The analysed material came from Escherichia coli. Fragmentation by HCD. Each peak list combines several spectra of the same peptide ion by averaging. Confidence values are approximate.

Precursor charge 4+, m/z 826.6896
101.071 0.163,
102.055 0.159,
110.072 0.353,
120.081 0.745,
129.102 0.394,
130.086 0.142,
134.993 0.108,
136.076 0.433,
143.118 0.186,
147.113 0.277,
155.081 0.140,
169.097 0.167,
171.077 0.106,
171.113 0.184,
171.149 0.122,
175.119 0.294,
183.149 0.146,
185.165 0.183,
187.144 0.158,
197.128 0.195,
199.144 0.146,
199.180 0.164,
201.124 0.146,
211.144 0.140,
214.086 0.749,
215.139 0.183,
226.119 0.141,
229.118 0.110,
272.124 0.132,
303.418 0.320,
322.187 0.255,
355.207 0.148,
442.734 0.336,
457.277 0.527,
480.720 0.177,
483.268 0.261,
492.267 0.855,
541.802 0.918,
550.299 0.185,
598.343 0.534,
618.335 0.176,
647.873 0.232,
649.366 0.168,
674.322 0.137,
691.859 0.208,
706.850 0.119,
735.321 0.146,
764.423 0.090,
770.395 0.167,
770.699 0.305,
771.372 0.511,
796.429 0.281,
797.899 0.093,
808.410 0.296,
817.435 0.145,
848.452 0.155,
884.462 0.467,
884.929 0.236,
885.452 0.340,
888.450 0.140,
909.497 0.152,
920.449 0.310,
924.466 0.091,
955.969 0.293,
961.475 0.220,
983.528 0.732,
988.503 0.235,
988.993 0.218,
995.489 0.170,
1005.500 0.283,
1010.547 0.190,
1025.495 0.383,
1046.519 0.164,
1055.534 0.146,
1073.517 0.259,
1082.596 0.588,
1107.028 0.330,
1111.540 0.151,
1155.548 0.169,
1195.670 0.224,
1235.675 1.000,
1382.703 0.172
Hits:
* ARGAQATDIVVLVVAADDGVM(+15.99)PQTIEAIQHAK - very high
PTMs: oxidation on M21 | Calculated mass: 3302.7293 Da | Explained intensity: 57% | Cleavages seen: 15 of 31 | Stretches of unproven order: A1-D8, D17-V20, P22-I25, E26-I28, H30-A31
Fragment assignments: imm. Q at 101.07; imm. E at 102.06; imm. H at 110.07; y1-H2O at 129.10; y1-NH3 at 130.09; int. VA-CO at 143.12; y1 at 147.11; int. VA at 171.11; int. VV-CO at 171.15; int. TI-CO at 187.14; int. TI-H2O at 197.13; int. VV at 199.14; y2-NH3 at 201.12; int. TI at 215.14; int. PQ at 226.12; int. DI at 229.12; int. DGV at 272.12; y3 at 355.21; b9++ at 442.73; y4 at 483.27; b10++ at 492.27; b11++ at 541.80; b12++ at 598.34; y11++ at 618.34; b13++ at 647.87; y12++ at 691.86; b8 at 771.37; y7 at 796.43; b9 at 884.46; y16++ at 884.93; b9 13C at 885.45; y17-CH4SO++ at 888.45; y17++ at 920.45; y18++ at 955.97; b10 at 983.53; y19++ at 1005.50; y20-NH3++ at 1046.52; b11 at 1082.60; b12 at 1195.67; y11 at 1235.68; y12 at 1382.70